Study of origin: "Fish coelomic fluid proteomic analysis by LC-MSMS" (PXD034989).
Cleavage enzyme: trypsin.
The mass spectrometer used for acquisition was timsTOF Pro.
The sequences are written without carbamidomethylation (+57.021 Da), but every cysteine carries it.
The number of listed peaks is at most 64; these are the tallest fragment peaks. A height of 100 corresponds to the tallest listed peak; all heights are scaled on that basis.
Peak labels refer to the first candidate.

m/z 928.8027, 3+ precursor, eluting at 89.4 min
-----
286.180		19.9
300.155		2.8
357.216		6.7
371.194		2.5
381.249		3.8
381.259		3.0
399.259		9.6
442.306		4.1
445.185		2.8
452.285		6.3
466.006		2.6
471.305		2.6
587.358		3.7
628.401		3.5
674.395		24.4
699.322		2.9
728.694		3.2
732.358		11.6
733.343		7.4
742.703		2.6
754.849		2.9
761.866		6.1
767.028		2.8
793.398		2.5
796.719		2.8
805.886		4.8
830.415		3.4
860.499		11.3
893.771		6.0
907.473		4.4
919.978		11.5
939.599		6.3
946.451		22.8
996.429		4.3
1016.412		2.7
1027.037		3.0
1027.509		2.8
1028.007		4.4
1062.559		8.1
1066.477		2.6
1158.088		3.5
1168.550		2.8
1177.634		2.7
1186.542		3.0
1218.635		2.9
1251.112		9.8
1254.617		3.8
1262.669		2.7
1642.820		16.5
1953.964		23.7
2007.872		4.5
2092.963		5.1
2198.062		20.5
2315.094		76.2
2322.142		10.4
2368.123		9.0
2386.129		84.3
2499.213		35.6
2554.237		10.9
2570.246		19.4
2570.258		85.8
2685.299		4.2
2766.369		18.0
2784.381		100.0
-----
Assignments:
587.36 → y4
674.40 → y5 +S
860.50 → y7 +SV
1062.56 → y9 +SD
1262.67 → y11 +SL
1642.82 → y14 +DHQ
919.98 → y16^2 +PV
1953.96 → y17 +D
2315.09 → y20 +DM[+15.9949]V
2386.13 → y21 +A
2499.21 → y22 +L
2570.26 → y23 +A
286.18 → b3 +TLA
399.26 → b4 +L
732.36 → b7 +ADM[+15.9949]
946.45 → b9 +VD
761.87 → b14^2
2322.14 → y21-CH4SO
2368.12 → y21-H2O
381.25 → b4-H2O
452.29 → b5-H2O
2092.96 → b20-H2O
907.47 → prec-CH4SO^3
2784.38 → prec
300.16 → int(LAD)
371.19 → int(ALAD)
Likeliest peptide: TLALADM[+15.9949]VDPVDHQSLSDSVSWLIR
Confidence: very strong, 99%
Next best: none
Modifications: oxidation on M7; Calculated mass: 2783.3800 Da; Mass error: +2.3 ppm; Bond coverage: 13 of 24; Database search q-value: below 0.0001; Source protein: Complement component 5 (c5, A0A8C9XJE4); Order taken from the database: T1-L2, D6-M7, P10-V11, D12-Q14, S15-L16, S17-D18, S19-V20, W22-R25